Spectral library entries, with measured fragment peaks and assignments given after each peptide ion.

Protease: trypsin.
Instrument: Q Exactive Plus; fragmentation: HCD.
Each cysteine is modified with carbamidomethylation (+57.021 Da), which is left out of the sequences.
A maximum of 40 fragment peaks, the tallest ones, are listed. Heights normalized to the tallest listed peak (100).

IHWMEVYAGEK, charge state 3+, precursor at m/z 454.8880
peak 120.081 / 80
peak 129.066 / 9
peak 129.102 / 56 <y(1)-H2O>
peak 130.065 / 13
peak 130.086 / 31 <y(1)-NH3>
peak 132.081 / 11
peak 136.076 / 100 <Imm-Y>
peak 143.118 / 15
peak 147.113 / 36 <y(1)>
peak 157.133 / 19
peak 158.092 / 11
peak 159.092 / 22 <Imm-W>
peak 166.061 / 9
peak 169.133 / 8
peak 170.060 / 14
peak 173.128 / 18
peak 175.119 / 55
peak 183.113 / 8
peak 183.149 / 12
peak 185.128 / 10
peak 185.165 / 14
peak 187.087 / 8
peak 197.128 / 26
peak 199.180 / 17
peak 201.123 / 14
peak 207.112 / 25
peak 211.144 / 8
peak 215.139 / 17
peak 234.123 / 12
peak 235.106 / 15
peak 251.150 / 29 <b(2)>
peak 258.144 / 10 <y(2)-H2O>
peak 322.187 / 13
peak 333.176 / 18 <y(3)>
peak 404.214 / 20 <y(4)>
peak 435.272 / 8
peak 436.275 / 8
peak 437.230 / 18 <b(3)>
peak 567.277 / 13 <y(5)>
peak 665.337 / 8
Probability: 0.99